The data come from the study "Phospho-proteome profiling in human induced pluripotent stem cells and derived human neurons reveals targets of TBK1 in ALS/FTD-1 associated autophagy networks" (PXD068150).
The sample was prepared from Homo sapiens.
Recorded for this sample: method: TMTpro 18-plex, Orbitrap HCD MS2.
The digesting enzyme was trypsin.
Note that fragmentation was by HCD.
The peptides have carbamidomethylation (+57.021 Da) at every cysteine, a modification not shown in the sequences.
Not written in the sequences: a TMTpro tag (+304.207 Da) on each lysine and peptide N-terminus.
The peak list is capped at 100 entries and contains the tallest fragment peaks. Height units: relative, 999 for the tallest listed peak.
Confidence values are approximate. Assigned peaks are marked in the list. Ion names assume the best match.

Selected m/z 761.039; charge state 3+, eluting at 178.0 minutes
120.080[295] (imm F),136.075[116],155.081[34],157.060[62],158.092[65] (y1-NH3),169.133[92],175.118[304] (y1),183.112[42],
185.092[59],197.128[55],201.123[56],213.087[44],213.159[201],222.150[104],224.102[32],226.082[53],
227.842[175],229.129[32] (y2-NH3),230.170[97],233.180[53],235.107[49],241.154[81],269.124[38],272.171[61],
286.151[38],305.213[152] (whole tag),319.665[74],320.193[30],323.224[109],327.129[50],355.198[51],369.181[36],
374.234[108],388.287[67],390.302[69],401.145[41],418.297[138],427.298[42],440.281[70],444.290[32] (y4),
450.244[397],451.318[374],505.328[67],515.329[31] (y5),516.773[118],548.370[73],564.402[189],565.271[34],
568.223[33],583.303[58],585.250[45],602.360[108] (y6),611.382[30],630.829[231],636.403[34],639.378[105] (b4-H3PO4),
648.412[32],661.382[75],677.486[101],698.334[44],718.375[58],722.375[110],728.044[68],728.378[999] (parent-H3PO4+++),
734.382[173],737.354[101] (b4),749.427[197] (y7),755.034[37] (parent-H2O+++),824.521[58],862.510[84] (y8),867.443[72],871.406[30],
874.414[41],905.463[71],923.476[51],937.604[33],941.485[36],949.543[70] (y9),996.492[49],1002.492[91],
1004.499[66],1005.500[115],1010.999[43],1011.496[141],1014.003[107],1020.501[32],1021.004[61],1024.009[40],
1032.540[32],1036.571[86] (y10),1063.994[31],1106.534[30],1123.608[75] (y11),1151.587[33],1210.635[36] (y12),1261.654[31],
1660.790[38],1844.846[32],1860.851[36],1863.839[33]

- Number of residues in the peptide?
  Residues: 19.

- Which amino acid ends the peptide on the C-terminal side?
  Arginine, symbol R.

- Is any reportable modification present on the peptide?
  Yes. Mods: phosphorylation on S1.

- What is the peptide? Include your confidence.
  S(+79.97)PPACSSSSSSLFSAVVAR
Confidence: 90%

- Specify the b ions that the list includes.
  b4.

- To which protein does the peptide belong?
  ETS domain-containing transcription factor ERF (ERF, P50548), residues 161 to 179.